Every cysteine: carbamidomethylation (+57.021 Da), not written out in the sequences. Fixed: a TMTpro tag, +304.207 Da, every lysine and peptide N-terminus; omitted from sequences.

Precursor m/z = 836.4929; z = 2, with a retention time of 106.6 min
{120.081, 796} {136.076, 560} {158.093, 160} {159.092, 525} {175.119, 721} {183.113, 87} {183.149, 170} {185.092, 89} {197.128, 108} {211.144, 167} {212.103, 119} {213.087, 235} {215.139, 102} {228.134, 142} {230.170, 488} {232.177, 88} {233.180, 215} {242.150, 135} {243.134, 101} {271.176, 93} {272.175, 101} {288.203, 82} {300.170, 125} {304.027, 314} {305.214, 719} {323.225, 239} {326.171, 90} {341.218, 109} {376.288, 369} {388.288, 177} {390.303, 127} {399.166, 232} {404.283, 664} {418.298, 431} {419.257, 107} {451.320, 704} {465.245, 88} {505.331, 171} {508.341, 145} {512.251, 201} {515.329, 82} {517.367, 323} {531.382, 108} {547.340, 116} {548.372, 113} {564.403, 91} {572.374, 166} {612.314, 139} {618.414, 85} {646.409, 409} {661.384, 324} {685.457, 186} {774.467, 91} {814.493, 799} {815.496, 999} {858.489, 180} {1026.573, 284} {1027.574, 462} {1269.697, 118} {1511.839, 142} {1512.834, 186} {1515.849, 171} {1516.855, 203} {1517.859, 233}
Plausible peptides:
1. VLEPDWLVQLR, 0.99
PTMs: only the fixed ones
Chemical formula: C72[13C]7H127N17[15N]2O20
Monoisotopic mass: 1670.9680 Da
Mass error: +1.9 ppm
Share of listed intensity explained: 37%
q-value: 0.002
Protein match: Protein transport protein Sec16B (Sec16b, Q75N33)
Location: 687-697
Organism: Rattus norvegicus
Residues the ladder does not order: P4-D5, W6-L7, V8-Q9
Matched peaks:
ion	m/z
y(1)-NH3	158.093
Imm-W	159.092
y(1)	175.119
y(2)-NH3	271.176
y(2)	288.203
tag ion	305.214
LVQ internal	341.218
a(1)	376.288
PDW internal	399.166
b(1)	404.283
PDWL internal	512.251
y(4)	515.329
b(2)	517.367
a(3)	618.414
b(3)	646.409
y(6)	814.493
b(5)	858.489
y(8)	1026.573

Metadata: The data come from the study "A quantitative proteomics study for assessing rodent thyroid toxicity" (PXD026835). Species: Rattus norvegicus. Recorded for this sample: strain: Wistar (RjHan:WI), male; material: liver; fraction: 1. Protease used: trypsin. Fragment spectra were generated by HCD and measured on Q Exactive HF.